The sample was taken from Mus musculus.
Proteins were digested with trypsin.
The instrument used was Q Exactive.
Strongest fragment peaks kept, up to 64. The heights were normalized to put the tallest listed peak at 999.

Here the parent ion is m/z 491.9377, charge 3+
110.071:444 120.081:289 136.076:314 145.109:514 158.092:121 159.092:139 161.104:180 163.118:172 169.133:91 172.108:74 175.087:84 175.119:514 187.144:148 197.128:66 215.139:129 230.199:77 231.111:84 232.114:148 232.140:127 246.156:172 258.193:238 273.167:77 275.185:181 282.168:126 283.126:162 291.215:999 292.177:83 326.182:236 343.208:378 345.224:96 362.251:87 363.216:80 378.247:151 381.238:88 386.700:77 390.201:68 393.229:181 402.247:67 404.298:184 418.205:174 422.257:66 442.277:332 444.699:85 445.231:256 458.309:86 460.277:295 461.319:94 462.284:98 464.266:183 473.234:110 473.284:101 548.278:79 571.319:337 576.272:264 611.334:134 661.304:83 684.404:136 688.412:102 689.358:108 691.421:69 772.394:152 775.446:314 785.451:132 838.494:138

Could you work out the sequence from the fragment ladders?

Precursor neutral mass is 1472.791 Da (m/z 491.9377, charge state 3+).

For the y series, read from the C-terminus and start from water plus a proton (19.018):
y1 175.119: +156.101 = R
y2 246.156: +71.037 = A
y3 343.208: +97.052 = P
y4 442.277: +99.069 = V
y5 571.319: +129.042 = E
y6 684.404: +113.085 = L/I
y7 785.451: +101.047 = T
Between the last y ion and the whole peptide (MH+): 688.35 = a gap, left open

The b-ion series, read from the N-terminus, with a start of 1.007 (one proton):
b1 282.168: +281.161 = H with the terminal +144.10
b2 445.231: +163.063 = Y
b3 576.272: +131.041 = M
b4 689.358: +113.086 = L/I

(+144.10)-HYMITLEVPAR matches; calculated mass 1472.793 Da. The steps do not tell L from I, so the letters chosen there are not shown by the ladders.

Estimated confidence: 99%
Ions assigned:
m/z 175.119: y1+
m/z 246.156: y2+
m/z 343.208: y3+
m/z 172.108: y3++
m/z 442.277: y4+
m/z 571.319: y5+
m/z 684.404: y6+
m/z 785.451: y7+
m/z 393.229: y7++
m/z 282.168: b1+
m/z 445.231: b2+
m/z 576.272: b3+
m/z 689.358: b4+
m/z 158.092: y1-NH3+
m/z 326.182: y3-NH3+
m/z 772.394: b5-H2O+
m/z 386.700: b5-H2O++
m/z 548.278: a3+
m/z 110.071: H immonium
m/z 136.076: Y immonium
m/z 145.109: whole tag